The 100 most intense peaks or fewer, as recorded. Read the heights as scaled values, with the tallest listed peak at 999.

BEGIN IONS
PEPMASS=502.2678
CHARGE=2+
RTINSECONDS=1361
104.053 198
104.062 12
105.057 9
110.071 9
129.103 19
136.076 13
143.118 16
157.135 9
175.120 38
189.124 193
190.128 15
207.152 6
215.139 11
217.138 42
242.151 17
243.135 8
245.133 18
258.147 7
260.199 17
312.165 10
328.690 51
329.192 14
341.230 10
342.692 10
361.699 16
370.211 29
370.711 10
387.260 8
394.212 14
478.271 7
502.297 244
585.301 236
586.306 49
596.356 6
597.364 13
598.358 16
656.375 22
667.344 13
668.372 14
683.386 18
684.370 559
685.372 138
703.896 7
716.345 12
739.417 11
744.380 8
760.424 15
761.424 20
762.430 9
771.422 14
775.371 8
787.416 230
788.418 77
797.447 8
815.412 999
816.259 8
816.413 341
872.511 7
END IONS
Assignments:
104.053: immonium M
105.057: immonium M M+1
157.135: a2
189.124: y2
190.128: y2 M+1
217.138: int. MI-CO
245.133: int. MI
341.230: b3
342.692: b6^2
585.301: b5
586.306: b5 M+1
656.375: a6
667.344: b6-NH3
684.370: b6
685.372: b6 M+1
787.416: a7
788.418: a7 M+1
815.412: b7
816.413: b7 M+1
Interpretation: AIREDVMIG - 0.98
Modified residues: none
Formula: C42H74N12O14S
Theoretical neutral mass: 1002.5168 Da
Precursor mass error: +4.2 ppm
Matched intensity: 80%
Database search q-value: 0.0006
Observed mass: 1002.521 Da

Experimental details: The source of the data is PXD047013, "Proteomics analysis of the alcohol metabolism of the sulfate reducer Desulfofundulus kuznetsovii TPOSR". The sample material stems from Desulfofundulus sp. TPOSR. Sample details: strain: TPOSR (DSM 110707); genome: GCF_011393055.1; material: cells; treatment: lactate (20 mM) as electron donor; time: mid-exponential phase. Digestion was done with trypsin. Data were collected with HCD fragmentation on Orbitrap Exploris 480.